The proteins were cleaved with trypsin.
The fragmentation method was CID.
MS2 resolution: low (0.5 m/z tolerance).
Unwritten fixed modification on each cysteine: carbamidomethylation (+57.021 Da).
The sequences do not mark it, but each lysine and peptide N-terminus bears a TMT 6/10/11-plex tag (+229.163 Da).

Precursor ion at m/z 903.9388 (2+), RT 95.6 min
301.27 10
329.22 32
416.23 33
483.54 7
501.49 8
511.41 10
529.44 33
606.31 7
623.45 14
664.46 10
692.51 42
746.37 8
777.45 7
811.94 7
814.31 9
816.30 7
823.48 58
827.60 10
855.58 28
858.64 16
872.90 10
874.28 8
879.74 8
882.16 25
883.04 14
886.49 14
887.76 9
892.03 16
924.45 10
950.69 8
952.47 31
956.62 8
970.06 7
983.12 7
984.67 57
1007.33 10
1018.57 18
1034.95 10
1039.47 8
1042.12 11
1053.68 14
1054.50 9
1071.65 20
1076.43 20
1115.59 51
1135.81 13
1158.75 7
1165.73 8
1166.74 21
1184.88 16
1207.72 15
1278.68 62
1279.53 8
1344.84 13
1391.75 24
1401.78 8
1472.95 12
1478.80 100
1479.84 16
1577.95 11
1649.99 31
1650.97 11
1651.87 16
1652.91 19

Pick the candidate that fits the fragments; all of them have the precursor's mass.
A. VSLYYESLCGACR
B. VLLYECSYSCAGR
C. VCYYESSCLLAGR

VSLYYESLCGACR, labeled A.

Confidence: 0.99
Annotation: a1 at 301.27 | b1 at 329.22 | b2 at 416.23 | a3 at 501.49 | b3-18 at 511.41 | b3 at 529.44 | y5-17 at 606.31 | y5 at 623.45 | a4 at 664.46 | b4 at 692.51 | y7 at 823.48 | a5 at 827.60 | b5 at 855.58 | y8 at 952.47 | a6 at 956.62 | b6 at 984.67 | b7-18 at 1053.68 | b7-18 iso1 at 1054.50 | b7 at 1071.65 | y9 at 1115.59 | b8-18 at 1166.74 | b8 at 1184.88 | y10 at 1278.68 | y10 iso1 at 1279.53 | b9 at 1344.84 | y11 at 1391.75 | b10 at 1401.78 | b11 at 1472.95 | y12 at 1478.80 | y12 iso1 at 1479.84